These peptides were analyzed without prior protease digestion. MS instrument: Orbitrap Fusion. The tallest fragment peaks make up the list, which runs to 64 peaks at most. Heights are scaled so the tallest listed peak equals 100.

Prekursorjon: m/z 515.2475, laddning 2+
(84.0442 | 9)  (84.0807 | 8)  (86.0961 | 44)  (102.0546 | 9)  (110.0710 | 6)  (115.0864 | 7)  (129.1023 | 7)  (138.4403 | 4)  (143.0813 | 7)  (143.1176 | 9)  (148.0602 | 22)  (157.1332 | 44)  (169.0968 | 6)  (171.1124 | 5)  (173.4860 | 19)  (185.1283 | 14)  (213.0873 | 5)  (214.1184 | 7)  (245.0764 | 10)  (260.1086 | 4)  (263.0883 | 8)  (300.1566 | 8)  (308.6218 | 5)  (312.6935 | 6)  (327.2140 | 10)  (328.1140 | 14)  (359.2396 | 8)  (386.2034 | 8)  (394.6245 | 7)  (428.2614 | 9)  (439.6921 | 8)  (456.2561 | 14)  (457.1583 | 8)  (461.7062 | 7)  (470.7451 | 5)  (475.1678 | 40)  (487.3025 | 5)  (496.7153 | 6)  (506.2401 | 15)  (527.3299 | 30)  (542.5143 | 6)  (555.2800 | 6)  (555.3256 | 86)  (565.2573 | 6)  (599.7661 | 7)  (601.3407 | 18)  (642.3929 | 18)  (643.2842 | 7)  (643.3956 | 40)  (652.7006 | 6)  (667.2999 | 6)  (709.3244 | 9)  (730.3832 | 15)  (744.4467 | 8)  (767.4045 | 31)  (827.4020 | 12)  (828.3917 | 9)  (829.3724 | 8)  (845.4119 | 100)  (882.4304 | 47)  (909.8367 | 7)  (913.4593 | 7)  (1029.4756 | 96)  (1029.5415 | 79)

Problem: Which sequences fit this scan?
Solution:
1. GLREVPDDE	99%

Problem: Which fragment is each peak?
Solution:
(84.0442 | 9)[Imm-E-H2O]  (84.0807 | 8)[unknown]  (86.0961 | 44)[Imm-L/I]  (102.0546 | 9)[Imm-E]  (110.0710 | 6)[unknown]  (115.0864 | 7)[unknown]  (129.1023 | 7)[unknown]  (138.4403 | 4)[unknown]  (143.0813 | 7)[unknown]  (143.1176 | 9)[a2]  (148.0602 | 22)[y1]  (157.1332 | 44)[unknown]  (169.0968 | 6)[unknown]  (171.1124 | 5)[b2]  (173.4860 | 19)[unknown]  (185.1283 | 14)[unknown]  (213.0873 | 5)[unknown]  (214.1184 | 7)[unknown]  (245.0764 | 10)[y2-H2O]  (260.1086 | 4)[unknown]  (263.0883 | 8)[y2]  (300.1566 | 8)[unknown]  (308.6218 | 5)[unknown]  (312.6935 | 6)[unknown]  (327.2140 | 10)[b3]  (328.1140 | 14)[int. PDD]  (359.2396 | 8)[unknown]  (386.2034 | 8)[unknown]  (394.6245 | 7)[unknown]  (428.2614 | 9)[a4]  (439.6921 | 8)[unknown]  (456.2561 | 14)[b4]  (457.1583 | 8)[y4-H2O]  (461.7062 | 7)[unknown]  (470.7451 | 5)[unknown]  (475.1678 | 40)[y4]  (487.3025 | 5)[unknown]  (496.7153 | 6)[unknown]  (506.2401 | 15)[precursor-H2O 2+]  (527.3299 | 30)[a5]  (542.5143 | 6)[unknown]  (555.2800 | 6)[unknown]  (555.3256 | 86)[b5]  (565.2573 | 6)[unknown]  (599.7661 | 7)[unknown]  (601.3407 | 18)[unknown]  (642.3929 | 18)[unknown]  (643.2842 | 7)[unknown]  (643.3956 | 40)[unknown]  (652.7006 | 6)[unknown]  (667.2999 | 6)[unknown]  (709.3244 | 9)[unknown]  (730.3832 | 15)[unknown]  (744.4467 | 8)[unknown]  (767.4045 | 31)[b7]  (827.4020 | 12)[unknown]  (828.3917 | 9)[unknown]  (829.3724 | 8)[unknown]  (845.4119 | 100)[unknown]  (882.4304 | 47)[b8]  (909.8367 | 7)[unknown]  (913.4593 | 7)[unknown]  (1029.4756 | 96)[unknown]  (1029.5415 | 79)[unknown]

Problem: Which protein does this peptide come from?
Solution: MTOR-associated protein MEAK7 (MEAK7, Q6P9B6), residues 448 to 456.

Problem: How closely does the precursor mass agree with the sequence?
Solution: The calculated m/z comes out at 515.2460, for an error of +2.9 ppm.